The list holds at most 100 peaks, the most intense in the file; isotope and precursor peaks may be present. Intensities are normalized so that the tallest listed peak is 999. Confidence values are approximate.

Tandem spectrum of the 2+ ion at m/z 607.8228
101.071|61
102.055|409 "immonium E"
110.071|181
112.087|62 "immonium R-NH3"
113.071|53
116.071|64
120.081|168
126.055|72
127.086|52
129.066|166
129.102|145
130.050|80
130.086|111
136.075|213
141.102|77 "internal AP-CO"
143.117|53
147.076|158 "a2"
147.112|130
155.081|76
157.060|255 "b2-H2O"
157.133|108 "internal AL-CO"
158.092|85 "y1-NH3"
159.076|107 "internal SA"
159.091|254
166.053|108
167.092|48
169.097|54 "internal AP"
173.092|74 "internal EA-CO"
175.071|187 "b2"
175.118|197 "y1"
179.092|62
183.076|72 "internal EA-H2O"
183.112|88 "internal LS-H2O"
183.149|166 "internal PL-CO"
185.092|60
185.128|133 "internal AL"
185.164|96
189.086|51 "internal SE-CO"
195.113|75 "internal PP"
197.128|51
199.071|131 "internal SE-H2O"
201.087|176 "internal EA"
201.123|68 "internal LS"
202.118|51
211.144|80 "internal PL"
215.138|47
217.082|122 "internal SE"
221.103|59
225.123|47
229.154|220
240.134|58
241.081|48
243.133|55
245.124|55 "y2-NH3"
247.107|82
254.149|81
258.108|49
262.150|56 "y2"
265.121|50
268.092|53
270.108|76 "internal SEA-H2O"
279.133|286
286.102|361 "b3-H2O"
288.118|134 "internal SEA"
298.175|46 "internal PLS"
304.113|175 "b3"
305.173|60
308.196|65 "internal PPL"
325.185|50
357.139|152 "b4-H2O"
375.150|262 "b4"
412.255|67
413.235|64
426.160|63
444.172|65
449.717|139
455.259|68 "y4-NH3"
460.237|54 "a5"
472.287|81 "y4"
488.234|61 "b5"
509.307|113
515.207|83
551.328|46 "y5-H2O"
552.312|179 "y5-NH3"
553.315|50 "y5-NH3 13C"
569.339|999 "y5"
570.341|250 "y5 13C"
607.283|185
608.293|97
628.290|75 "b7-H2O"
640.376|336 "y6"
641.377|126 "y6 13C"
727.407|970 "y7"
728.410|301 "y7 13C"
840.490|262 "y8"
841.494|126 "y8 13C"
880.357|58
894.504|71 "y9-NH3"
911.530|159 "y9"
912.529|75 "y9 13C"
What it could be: {"SSEALSAPPLSR": "99%"}
Chemical formula: C51H87N15O19
Precursor mass error: +0.6 ppm
Bonds covered: 9 of 11
Taxon: Brugia malayi
Precursor neutral mass: 1213.631 Da

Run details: Taxonomy: Brugia malayi. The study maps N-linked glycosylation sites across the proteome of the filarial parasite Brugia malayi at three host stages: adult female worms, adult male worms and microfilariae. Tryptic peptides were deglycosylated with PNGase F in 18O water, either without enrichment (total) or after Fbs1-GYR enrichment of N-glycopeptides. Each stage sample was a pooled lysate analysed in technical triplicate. Conditions of this sample: material: microfilariae; time: microfilariae; treatment: PNGase F deglycosylation in 18O water; extract: total tryptic peptides (no enrichment). Proteolysis: trypsin. The fragmentation method was HCD, and the measurements were made on Q Exactive.